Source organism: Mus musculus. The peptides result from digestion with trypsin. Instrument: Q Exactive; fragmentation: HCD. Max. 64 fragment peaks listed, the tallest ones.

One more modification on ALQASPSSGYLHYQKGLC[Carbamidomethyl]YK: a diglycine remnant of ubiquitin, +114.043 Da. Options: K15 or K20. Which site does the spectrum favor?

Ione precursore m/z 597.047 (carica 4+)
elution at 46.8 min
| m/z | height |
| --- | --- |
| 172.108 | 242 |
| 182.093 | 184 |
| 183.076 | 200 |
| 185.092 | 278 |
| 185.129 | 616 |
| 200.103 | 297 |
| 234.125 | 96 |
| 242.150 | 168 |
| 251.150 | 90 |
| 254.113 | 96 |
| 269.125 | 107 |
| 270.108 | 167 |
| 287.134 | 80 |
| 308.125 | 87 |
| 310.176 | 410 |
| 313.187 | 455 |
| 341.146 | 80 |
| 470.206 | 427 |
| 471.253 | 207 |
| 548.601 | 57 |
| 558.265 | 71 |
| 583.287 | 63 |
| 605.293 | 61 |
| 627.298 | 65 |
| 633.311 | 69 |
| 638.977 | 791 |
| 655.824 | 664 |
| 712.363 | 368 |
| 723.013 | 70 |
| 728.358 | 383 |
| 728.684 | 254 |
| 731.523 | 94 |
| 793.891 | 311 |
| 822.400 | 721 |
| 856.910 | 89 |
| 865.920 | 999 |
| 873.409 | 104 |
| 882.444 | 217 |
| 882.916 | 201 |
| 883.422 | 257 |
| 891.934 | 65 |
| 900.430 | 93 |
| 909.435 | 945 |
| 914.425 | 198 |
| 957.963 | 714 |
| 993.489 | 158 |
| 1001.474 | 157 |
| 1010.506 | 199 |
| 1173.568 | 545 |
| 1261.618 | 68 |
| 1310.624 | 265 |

ion(s): y_2 at 310.176, y_3 at 470.206 and y_4 at 583.287 | fits: K15 | does not fit: K20. K15 bears the modification, and the peptide is ALQASPSSGYLHYQK[GG]GLC[Carbamidomethyl]YK.

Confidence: 99%
What each peak is: internal-QA-CO = 172.108, internal-SP = 185.092, b_2 = 185.129, internal-QA = 200.103, internal-LQ = 242.150, internal-LH = 251.150, internal-QAS-H2O = 269.125, internal-QAS = 287.134, internal-SGY = 308.125, y_2 = 310.176, b_3 = 313.187, y_3 = 470.206, b_5 = 471.253, y_12³⁺ = 548.601, y_4 = 583.287, internal-PSSGYL = 605.293, y_15³⁺ = 638.977, y_9²⁺ = 655.824, y_10²⁺ = 712.363, y_11²⁺ = 793.891, y_12²⁺ = 822.400, y_13-H2O²⁺ = 856.910, y_13²⁺ = 865.920, y_6 = 882.444, y_14-H2O²⁺ = 900.430, y_14²⁺ = 909.435, y_15²⁺ = 957.963, y_7-NH3 = 993.489, y_16²⁺ = 1001.474, y_7 = 1010.506, y_8 = 1173.568, y_9 = 1310.624